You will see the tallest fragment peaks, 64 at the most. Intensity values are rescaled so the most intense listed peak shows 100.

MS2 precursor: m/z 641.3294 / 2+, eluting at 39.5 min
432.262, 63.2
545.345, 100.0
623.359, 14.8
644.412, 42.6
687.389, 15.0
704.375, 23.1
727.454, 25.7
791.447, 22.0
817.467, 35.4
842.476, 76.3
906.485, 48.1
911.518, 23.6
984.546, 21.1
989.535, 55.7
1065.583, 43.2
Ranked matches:
1. DLFDM(+15.99)VIVSAR | 0.99
Formula: C56H92N14O18S
Precursor error: +0.6 ppm
Cleavages seen: 5 of 10
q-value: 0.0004
Order not shown by the fragments: D1-F3, V8-R11
Assignments: [(432.262, "y4"), (545.345, "y5"), (644.412, "y6"), (727.454, "y7-64"), (791.447, "y7"), (842.476, "y8-64"), (906.485, "y8")]

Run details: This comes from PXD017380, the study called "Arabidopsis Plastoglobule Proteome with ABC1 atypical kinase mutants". Derived from Arabidopsis thaliana. Conditions of this sample: strain: Col-0; time: 2.5 weeks growth; medium: soil, 16 hour photoperiod. The sample was digested using trypsin. What were the spectra measured on? Q Exactive.